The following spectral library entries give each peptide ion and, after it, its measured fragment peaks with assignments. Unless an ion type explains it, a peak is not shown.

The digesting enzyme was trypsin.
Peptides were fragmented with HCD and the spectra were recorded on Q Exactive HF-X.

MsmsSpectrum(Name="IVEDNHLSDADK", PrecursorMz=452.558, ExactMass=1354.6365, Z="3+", mz=np.array([785.385,648.326,621.791,572.256,563.254,535.243,507.735,450.218,333.181,262.143,213.163,185.167,147.114,130.088,129.104,110.073,102.057]), y=np.array([126,280,380,483,439,274,167,140,274,153,181,895,460,241,999,446,141]), annotation=["y7","y6","y11²⁺","y10²⁺","y10-H2O²⁺","y5","y9²⁺","y8²⁺","y3","y2","b2","a2","y1","y1-NH3","y1-H2O","immonium H","immonium E"])
Probability correct: 0.99

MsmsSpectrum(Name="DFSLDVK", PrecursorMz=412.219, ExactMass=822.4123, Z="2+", mz=np.array([561.331,543.319,474.299,415.224,361.212,343.201,332.129,316.155,263.106,246.184,245.095,235.111,228.174,201.126,173.131,147.115,130.088,129.104,120.083]), y=np.array([500,22,74,31,87,17,22,247,78,342,30,999,30,54,34,245,81,176,950]), annotation=["y5","y5-H2O","y4","internal-SLDV","y3","y3-H2O","b3-H2O","internal-SLD","b2","y2","b2-H2O","a2","y2-H2O","internal-SL","internal-SL-CO","y1","y1-NH3","y1-H2O","immonium F"])
Probability correct: 0.99